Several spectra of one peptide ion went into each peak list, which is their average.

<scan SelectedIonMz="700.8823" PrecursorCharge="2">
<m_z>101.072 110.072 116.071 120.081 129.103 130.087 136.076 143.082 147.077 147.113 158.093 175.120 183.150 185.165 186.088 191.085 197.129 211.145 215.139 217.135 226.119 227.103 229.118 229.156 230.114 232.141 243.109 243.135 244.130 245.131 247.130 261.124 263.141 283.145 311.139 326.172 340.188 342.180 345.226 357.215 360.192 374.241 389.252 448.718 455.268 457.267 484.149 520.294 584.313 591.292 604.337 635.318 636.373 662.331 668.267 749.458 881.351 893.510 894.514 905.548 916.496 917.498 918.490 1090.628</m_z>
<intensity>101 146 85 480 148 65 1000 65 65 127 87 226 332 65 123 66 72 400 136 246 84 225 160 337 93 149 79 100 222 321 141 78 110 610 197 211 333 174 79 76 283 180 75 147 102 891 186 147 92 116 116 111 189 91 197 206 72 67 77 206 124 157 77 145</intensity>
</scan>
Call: YFNAGVIYVNLK
Est. probability: 0.99
Alternatives: none found
PTMs: none
Chemical formula: C68H101N15O17
Calculated monoisotopic mass: 1399.7500 Da
Matched intensity: 33%
Bonds covered: 6 of 11
Assigned peaks: 147.113 (y1); 374.241 (y3); 636.373 (y5); 749.458 (y6); 905.548 (y8); 1090.628 (y10); 311.139 (b2); 129.103 (y1-H2O); 130.087 (y1-NH3); 357.215 (y3-NH3); 283.145 (a2); 243.109 (int(NAG)); 342.180 (int(NAGV)); 120.081 (imm(F)); 136.076 (imm(Y))

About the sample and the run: Material from Escherichia coli was analysed. The technique used to fragment the peptides was HCD.